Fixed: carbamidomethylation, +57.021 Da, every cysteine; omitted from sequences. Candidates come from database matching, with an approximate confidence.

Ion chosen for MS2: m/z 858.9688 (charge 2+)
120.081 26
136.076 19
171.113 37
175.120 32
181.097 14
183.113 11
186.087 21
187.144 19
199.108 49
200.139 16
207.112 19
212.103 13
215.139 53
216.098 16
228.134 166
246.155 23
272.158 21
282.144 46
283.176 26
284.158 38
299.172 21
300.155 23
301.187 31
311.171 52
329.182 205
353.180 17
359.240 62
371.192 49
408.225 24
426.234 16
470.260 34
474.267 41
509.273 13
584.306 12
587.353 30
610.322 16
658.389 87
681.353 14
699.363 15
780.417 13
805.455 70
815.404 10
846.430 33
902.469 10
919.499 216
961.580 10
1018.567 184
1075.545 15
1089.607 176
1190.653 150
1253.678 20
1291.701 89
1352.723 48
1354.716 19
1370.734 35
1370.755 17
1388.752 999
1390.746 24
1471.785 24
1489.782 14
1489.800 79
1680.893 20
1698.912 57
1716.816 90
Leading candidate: GGLTPTTAVNFALDIAR
ID confidence: 0.99
Chemical formula: C76H125N21O24
Calculated monoisotopic mass: 1715.9206 Da
Matched intensity: 85%
Backbone bonds with an ion: 14 of 16
Source protein: Serine/threonine-protein kinase VIK (VIK, Q9XI87)
Measured neutral mass: 1715.923 Da
Fragment annotation: imm F 120.081; internal-GL 171.113; y1 175.120; internal-TP-18 181.097; internal-LT-28 187.144; internal-TP 199.108; a3 200.139; internal-LT 215.139; b3 228.134; y2 246.155; internal-GLT 272.158; internal-TPT-18 282.144; internal-TPT 300.155; a4 301.187; b4-18 311.171; b4 329.182; y3 359.240; internal-PTTA 371.192; b5-18 408.225; b5 426.234; internal-PTTAV 470.260; y4 474.267; b6-18 509.273; internal-PTTAVN 584.306; y5 587.353; b7-18 610.322; y6 658.389; b8-18 681.353; b8 699.363; y7 805.455; y8-17 902.469; y8 919.499; y9 1018.567; y10 1089.607; y11 1190.653; y12 1291.701; y13-18 1370.734; y13 1388.752; b15 1471.785; y14 1489.800

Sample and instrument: Sample source (organism): Arabidopsis thaliana. Recorded for this sample: strain: Col-0; material: root; treatment: biotin 150 µM, 1 h; extract: streptavidin pull-down of biotinylated proteins. The enzyme used for digestion was trypsin. The instrument was Q Exactive HF. Peaks come from MaxQuant's processed lists, in which most multiply charged fragments are given as 1+.